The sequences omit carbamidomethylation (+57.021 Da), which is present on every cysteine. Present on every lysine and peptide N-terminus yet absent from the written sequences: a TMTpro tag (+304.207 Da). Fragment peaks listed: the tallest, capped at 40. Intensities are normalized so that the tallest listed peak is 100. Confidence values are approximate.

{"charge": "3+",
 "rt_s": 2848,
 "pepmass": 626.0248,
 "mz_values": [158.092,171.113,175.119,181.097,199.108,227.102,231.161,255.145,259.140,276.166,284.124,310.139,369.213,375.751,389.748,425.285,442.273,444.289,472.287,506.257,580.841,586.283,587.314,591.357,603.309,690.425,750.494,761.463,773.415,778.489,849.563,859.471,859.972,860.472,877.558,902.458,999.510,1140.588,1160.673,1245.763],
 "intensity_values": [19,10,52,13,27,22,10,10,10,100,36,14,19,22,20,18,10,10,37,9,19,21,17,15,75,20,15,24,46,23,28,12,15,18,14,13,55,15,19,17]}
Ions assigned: 158.092 = y1-NH3 | 171.113 = int VA | 175.119 = y1 | 181.097 = int PT-H2O | 199.108 = int PT | 227.102 = int PE | 231.161 = b1^2+ | 259.140 = y2-NH3 | 276.166 = y2 | 284.124 = int PEG | 369.213 = int GIPT | 389.748 = b4^2+ | 506.257 = y4 | 580.841 = b8^2+ | 586.283 = y5-NH3 | 591.357 = b2-NH3 | 603.309 = y5 | 690.425 = b3-NH3 | 750.494 = a4 | 761.463 = b4-NH3 | 773.415 = y7 | 778.489 = b4 | 849.563 = a5 | 877.558 = b5 | 902.458 = y8 | 999.510 = y9 | 1160.673 = b8
Top hit: RFVAVPEGIPTETR
Match confidence: 99%
PTMs: only the fixed ones
Chemical formula: C78[13C]7H139N21[15N]2O24
Theoretical neutral mass: 1875.0539 Da
Share of listed intensity explained: 77%
Backbone bonds with an ion: 10 of 13
Protein match: Leucine rich repeat neuronal 6A, isoform CRA_a (Lingo1, A6J4R0)
Protein positions: 61-74
Species: Rattus norvegicus
Residues whose order the peaks leave open: F2-A4, T11-E12

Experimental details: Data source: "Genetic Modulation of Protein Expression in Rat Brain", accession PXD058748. In terms of species, the sample is from Rattus norvegicus. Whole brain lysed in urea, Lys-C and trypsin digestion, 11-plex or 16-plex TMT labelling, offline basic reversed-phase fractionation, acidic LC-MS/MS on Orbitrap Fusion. Experimental condition: material: whole brain. Proteins were proteolysed with trypsin. Instrument and fragmentation method: Orbitrap Fusion, HCD.